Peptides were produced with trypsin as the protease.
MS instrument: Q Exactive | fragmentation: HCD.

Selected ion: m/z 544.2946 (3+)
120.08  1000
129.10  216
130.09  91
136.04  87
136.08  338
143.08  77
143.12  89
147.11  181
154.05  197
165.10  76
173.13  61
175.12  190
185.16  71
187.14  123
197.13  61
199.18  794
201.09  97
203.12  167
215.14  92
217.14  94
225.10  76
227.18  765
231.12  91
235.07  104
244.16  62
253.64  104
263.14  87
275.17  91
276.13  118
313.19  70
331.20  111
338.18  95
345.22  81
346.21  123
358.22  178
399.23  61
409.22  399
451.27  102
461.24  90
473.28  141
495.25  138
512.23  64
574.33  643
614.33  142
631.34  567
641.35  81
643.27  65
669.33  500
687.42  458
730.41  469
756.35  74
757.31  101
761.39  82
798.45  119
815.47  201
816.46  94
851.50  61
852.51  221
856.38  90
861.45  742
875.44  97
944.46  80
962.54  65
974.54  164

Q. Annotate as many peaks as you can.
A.
- y1 +R, 175.12
- y3 +AV, 345.22
- y4 +Q, 473.28
- y5 +T, 574.33
- y6 +L, 687.42
- y7 +Q, 815.47
- y8 +F, 962.54
- b2 +HS, 225.10
- b3 +L, 338.18
- b4 +A, 409.22
- b5++ +P, 253.64
- b6 +Y, 669.33
- b8 +FQ, 944.46
- y7-NH3, 798.45
- y7-H2O++, 399.23
- Imm-F, 120.08
- Imm-Y, 136.08

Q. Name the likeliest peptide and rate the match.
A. HSLAPYFQLTQAVR
Posterior probability: 0.99
Next best: none close

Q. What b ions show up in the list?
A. b2, b3, b4, b5, b6 and b8.